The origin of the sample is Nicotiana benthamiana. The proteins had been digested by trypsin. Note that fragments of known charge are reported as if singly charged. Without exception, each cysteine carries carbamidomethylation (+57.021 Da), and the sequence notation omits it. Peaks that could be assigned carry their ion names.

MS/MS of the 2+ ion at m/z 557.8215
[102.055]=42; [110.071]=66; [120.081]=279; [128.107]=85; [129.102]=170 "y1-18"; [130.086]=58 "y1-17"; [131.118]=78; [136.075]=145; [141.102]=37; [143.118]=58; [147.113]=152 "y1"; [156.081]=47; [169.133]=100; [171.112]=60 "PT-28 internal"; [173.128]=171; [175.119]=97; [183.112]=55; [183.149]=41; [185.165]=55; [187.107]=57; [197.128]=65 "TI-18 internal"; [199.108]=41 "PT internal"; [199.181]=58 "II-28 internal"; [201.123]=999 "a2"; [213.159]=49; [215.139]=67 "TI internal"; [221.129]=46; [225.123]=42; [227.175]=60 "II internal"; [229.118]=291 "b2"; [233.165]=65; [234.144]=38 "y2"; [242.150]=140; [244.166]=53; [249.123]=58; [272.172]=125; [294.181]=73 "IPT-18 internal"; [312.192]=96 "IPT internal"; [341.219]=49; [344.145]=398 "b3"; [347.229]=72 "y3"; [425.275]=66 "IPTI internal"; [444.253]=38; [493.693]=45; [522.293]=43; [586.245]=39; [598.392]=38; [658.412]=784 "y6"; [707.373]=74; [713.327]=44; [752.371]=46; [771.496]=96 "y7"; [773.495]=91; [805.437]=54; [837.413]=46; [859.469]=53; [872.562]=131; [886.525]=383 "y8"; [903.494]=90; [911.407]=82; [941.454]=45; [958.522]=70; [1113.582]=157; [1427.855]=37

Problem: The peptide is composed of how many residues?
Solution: It contains 10 residues.

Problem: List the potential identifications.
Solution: DIDIPTIISK
Est. probability: 99%

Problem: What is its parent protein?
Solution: Nuclear pore complex protein Nup88a (NbNup88a, W6JLX8), residues 584 to 593.

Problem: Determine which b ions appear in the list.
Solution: b2 and b3.